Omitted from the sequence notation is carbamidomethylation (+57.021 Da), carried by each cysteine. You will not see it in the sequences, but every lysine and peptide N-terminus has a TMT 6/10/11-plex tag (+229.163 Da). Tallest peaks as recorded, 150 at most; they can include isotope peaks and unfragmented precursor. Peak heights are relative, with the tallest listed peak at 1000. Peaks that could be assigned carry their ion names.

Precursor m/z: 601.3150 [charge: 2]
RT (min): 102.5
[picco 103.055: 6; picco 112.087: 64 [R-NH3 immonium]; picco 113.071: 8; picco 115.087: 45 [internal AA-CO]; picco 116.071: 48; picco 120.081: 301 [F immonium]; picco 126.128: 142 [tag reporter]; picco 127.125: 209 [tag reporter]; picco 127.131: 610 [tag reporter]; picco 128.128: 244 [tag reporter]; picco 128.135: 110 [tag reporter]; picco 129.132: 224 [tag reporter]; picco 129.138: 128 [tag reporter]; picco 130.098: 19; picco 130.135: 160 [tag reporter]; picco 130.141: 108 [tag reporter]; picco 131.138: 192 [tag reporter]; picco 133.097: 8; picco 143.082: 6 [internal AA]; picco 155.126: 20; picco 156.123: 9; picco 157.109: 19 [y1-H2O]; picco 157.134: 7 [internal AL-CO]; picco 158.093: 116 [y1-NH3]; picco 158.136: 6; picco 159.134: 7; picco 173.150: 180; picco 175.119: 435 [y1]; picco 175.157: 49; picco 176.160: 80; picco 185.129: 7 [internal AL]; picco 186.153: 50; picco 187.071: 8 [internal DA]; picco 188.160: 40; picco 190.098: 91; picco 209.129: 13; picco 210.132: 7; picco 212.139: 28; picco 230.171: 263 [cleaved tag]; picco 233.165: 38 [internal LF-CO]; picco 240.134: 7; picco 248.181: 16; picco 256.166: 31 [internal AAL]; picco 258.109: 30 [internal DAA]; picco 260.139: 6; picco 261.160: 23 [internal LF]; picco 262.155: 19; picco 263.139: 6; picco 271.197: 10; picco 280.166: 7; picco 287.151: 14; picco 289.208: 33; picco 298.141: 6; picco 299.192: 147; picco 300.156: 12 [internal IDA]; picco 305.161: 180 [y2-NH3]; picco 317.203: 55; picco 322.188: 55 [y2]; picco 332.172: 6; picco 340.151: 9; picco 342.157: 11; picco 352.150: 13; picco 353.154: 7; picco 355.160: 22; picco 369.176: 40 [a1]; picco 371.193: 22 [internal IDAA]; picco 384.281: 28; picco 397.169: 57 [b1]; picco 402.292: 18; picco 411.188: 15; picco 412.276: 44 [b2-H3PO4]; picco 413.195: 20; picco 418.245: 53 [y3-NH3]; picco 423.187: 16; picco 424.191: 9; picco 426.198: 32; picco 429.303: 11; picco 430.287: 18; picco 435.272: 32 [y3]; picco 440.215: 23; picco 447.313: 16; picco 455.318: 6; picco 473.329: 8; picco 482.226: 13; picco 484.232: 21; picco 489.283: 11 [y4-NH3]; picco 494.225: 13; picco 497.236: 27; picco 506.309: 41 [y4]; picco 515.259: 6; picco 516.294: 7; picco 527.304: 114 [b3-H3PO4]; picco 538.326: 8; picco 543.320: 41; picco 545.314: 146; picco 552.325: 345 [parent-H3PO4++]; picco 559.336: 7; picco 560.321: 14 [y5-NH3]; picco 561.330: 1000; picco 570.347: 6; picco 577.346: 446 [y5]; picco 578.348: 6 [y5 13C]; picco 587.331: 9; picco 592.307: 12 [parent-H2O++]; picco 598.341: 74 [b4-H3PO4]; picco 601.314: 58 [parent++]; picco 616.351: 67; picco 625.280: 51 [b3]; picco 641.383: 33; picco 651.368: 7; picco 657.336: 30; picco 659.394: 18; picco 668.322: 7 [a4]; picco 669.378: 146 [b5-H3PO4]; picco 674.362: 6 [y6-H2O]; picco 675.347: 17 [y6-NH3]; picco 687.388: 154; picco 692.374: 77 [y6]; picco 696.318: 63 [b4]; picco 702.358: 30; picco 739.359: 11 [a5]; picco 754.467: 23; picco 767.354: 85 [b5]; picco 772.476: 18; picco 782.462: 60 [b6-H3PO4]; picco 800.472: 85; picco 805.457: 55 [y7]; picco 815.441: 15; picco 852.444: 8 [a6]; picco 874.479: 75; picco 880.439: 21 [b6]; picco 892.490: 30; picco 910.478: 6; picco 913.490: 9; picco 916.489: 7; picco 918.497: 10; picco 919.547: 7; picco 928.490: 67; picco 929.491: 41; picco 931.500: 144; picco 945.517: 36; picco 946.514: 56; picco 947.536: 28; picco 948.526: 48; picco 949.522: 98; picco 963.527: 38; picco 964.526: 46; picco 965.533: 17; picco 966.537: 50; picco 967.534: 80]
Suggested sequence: S[+79.9663]IDAALFR
Probability correct: 0.99
Modified residues: phosphorylation on S1
Theoretical neutral mass: 1200.6107 Da
Precursor error: +4.0 ppm
Bonds covered: 7 of 7
Source protein: Proline-rich transmembrane protein 3 (Prrt3, Q6PE13)
Protein positions: 806-813
Protein's organism: Mus musculus

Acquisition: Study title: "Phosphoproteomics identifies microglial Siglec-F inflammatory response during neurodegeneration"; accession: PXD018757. This sample is of Mus musculus origin. Conditions of this sample: method: TMT labelled, phosphopeptide enrichment, LC-MS/MS. Digest: trypsin. Fragmentation | HCD.